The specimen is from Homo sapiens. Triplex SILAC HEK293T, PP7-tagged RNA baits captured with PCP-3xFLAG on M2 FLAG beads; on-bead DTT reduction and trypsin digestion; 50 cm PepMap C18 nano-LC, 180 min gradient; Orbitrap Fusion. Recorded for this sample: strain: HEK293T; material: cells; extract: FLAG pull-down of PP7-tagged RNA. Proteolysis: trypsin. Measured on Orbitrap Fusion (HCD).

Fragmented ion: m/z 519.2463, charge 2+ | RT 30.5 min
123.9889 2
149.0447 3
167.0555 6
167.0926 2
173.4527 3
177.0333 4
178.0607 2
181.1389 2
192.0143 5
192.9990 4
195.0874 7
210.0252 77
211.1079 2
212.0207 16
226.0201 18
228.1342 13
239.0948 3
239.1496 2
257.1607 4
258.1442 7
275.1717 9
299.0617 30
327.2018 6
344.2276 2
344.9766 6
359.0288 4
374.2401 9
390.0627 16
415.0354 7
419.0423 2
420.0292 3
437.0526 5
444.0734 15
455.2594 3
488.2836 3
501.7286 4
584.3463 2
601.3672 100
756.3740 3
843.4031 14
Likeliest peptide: GHSNAFQDR(+6)
Probability correct: 0.45
Lower-ranked matches: another sequence or form (0.55)
Neutral mass: 1036.478 Da
Peaks accounted for: 167.09 = a2, 181.14 = y1, 195.09 = b2, 756.37 = y6, 843.40 = y7